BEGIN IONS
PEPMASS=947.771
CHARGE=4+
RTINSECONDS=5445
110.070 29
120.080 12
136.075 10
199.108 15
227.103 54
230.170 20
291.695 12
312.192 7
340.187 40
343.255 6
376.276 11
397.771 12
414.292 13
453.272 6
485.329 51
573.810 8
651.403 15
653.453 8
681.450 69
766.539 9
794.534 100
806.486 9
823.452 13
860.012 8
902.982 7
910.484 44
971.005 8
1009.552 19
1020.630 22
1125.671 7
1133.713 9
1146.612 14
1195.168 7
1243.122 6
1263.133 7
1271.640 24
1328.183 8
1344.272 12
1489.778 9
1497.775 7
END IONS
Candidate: [+229.1629]-ALAPVLPELIGGSADLTHSNLTELHVSGDFQK[+229.1629]
Confidence: almost certain
Modifications: a TMT 6/10/11-plex tag on the N-terminus and a TMT 6/10/11-plex tag on K32
Calculated mass: 3787.0562 Da
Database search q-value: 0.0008
Protein match: Transketolase (Synpcc7942_0538, Q31QU9)
Taxon: Synechococcus elongatus
Specificity: one end was not made by the enzyme
Residues whose order the peaks leave open: A1-L2, P4-V5, P7-E8, G12-T17, H18-L21, T22-L24, G28-D29, F30-Q31
Peaks accounted for:
| m/z | ion |
|---|---|
| 110.070 | H immonium |
| 120.080 | F immonium |
| 199.108 | PE-CO internal |
| 227.103 | PE internal |
| 230.170 | whole tag |
| 340.187 | LPE internal |
| 376.276 | y1+ |
| 414.292 | b2+ |
| 453.272 | LPEL internal |
| 485.329 | b3+ |
| 573.810 | y8++ |
| 651.403 | y3+ |
| 653.453 | a5+ |
| 681.450 | b5+ |
| 766.539 | a6+ |
| 794.534 | b6+ |
| 823.452 | y5+ |
| 910.484 | y6+ |
| 971.005 | y15++ |
| 1009.552 | y7+ |
| 1020.630 | b8+ |
| 1133.713 | b9+ |
| 1146.612 | y8+ |
| 1243.122 | y21++ |
| 1263.133 | y22-NH3++ |
| 1271.640 | y22++ |
| 1328.183 | y23++ |
| 1489.778 | y11+ |
| 1497.775 | y26++ |

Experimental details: Taxonomy: Synechococcus elongatus PCC 7942 = FACHB-805. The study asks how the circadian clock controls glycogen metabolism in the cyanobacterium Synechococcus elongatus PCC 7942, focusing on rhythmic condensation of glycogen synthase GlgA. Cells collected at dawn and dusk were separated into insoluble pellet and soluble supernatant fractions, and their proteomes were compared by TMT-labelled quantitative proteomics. Sample details: strain: PCC 7942; time: dawn; extract: insoluble pellet fraction. Protease: trypsin. Instrument used: Orbitrap Fusion Lumos. Fragmentation used: HCD.